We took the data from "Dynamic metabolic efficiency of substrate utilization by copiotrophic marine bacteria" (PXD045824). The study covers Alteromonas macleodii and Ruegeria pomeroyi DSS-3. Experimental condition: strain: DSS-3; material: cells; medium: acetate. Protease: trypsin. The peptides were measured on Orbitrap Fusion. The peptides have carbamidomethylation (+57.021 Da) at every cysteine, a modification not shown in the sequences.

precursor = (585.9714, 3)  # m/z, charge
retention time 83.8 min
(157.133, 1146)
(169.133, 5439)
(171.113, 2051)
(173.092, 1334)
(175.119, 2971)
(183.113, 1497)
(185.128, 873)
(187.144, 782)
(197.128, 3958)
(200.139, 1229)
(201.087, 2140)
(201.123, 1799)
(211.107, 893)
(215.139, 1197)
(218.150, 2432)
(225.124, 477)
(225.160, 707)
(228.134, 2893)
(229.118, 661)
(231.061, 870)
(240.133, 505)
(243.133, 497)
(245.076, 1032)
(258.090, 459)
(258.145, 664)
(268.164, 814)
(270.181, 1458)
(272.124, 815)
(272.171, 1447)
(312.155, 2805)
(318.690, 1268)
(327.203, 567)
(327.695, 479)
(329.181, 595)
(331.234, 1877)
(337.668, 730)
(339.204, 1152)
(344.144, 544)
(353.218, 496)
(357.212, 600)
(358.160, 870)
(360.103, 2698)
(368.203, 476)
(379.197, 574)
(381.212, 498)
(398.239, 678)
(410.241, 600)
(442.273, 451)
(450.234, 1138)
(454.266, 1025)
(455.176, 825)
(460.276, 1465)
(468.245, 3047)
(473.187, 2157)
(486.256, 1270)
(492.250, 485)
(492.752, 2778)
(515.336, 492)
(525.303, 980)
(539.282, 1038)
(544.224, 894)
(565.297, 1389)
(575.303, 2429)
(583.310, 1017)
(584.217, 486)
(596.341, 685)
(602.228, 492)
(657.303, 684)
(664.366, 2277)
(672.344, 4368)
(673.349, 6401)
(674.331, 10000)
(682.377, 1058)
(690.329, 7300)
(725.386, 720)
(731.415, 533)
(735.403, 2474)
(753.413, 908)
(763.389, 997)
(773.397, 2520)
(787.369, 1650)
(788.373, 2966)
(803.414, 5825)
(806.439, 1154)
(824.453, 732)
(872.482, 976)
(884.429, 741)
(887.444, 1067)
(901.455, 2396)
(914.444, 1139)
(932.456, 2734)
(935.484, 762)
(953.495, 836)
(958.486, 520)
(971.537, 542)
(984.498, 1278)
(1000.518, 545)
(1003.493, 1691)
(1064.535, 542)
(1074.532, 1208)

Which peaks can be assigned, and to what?
218.150 y2 | 331.234 y3 | 460.276 y4 | 575.303 y5 | 690.329 y6 | 803.414 y7 | 932.456 y8 | 1003.493 y9 | 1074.532 y10 | 229.118 b2 | 357.212 b3 | 486.256 b4 | 583.310 b5 | 682.377 b6 | 753.413 b7 | 824.453 b8 | 953.495 b9 | 200.139 y2-H2O | 914.444 y8-H2O | 211.107 b2-H2O | 339.204 b3-H2O | 468.245 b4-H2O | 565.297 b5-H2O | 664.366 b6-H2O | 735.403 b7-H2O | 368.203 b7-H2O++ | 806.439 b8-H2O | 935.484 b9-H2O | 201.123 a2 | 268.164 internal-PVA | 272.124 internal-AAE | 344.144 internal-IDD | 358.160 internal-EID | 360.103 internal-DDE | 454.266 internal-VKEP | 473.187 internal-EIDD

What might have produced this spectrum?
EVKEPVAAEIDDELAK - almost certain, 99%